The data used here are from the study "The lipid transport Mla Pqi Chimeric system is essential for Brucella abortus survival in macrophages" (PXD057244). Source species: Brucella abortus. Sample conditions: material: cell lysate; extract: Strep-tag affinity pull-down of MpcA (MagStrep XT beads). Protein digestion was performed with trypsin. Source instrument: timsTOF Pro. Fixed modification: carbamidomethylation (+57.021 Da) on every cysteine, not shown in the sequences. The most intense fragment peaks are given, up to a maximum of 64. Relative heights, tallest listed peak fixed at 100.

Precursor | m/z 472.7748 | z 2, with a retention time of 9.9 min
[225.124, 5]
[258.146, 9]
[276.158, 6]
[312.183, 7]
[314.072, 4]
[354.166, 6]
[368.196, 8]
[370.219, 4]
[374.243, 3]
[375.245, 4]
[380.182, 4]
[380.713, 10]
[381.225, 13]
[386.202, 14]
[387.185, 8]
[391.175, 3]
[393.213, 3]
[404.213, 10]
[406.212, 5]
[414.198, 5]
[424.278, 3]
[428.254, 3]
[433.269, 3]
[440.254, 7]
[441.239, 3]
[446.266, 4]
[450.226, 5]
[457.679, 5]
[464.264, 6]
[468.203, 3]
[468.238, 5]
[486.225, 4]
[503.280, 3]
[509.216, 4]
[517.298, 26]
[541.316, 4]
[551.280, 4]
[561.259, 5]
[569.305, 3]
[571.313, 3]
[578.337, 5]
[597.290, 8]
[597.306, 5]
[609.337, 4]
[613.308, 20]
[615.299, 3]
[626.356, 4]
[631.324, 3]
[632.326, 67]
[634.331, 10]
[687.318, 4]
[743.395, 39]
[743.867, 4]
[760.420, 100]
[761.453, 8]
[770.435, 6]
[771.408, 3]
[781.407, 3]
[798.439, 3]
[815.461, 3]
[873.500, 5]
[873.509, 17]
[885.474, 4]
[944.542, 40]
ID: AIKDIQEK
Conf.: secure, 99%
PTMs: none
Precursor mass error: +1.3 ppm
Share of listed intensity explained: 58%
Order taken from the database: none
Explained peaks:
- 258.146: y(2)-H2O
- 276.158: y(2)
- 380.713: y(6)(2+)
- 386.202: y(3)-H2O
- 387.185: y(3)-NH3
- 404.213: y(3)
- 428.254: b(4)
- 464.264: parent-NH3(2+)
- 517.298: y(4)
- 615.299: y(5)-NH3
- 632.326: y(5)
- 743.395: y(6)-NH3
- 760.420: y(6)
- 781.407: b(7)-NH3
- 798.439: b(7)
- 873.500: y(7)
- 944.542: parent